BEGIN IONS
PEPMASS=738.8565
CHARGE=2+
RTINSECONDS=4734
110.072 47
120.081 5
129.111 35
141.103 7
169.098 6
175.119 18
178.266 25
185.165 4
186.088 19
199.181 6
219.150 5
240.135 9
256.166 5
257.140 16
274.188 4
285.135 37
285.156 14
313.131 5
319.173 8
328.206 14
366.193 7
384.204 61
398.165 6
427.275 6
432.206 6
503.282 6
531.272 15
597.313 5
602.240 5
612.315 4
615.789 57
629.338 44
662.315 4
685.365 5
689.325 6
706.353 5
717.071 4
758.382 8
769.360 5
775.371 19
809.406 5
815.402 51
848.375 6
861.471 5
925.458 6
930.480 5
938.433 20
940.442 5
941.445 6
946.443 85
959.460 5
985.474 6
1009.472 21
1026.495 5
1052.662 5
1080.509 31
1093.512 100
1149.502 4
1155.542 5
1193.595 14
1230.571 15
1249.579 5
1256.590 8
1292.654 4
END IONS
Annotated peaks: 175.119 -> y1 +R, 629.338 -> y5, 758.382 -> y6 +E, 815.402 -> y7 +G, 946.443 -> y8 +M, 1093.512 -> y9 +F, 1230.571 -> y10 +H, 615.789 -> y10(2+), 689.325 -> y11(2+) +F, 384.204 -> b3 +VFH, 531.272 -> b4 +F, 662.315 -> b5 +M, 848.375 -> b7 +GE, 612.315 -> y5-NH3, 366.193 -> b3-H2O, 219.150 -> a2, 257.140 -> internal FH-CO, 285.135 -> internal FH, 432.206 -> internal FHF, 110.072 -> immonium H, 120.081 -> immonium F
Suggested sequence: VFHFMGEPQQTR
Certainty: near certain, 99%
Modifications: none | Formula: C66H97N19O18S | Matched intensity: 60% | Backbone bonds with an ion: 8 of 11 | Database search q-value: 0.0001 | Source protein: 4-deoxy-L-threo-5-hexosulose-uronate ketol-isomerase (kduI, Q2K139) | Residues: 216-227 | Taxon: Rhizobium etli | Neutral mass: 1475.698 Da | Stretches of unproven order: P8-T11

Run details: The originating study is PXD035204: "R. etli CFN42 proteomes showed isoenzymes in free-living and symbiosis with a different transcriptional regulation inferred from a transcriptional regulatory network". The sample was obtained from Rhizobium etli CFN 42. Sample conditions: strain: CFN42; material: free-living cells; setting: free-living culture; time: 6 h growth; medium: minimal medium with ammonium chloride and succinate. The protease here was trypsin. Fragmentation was carried out by HCD, with LTQ as the instrument.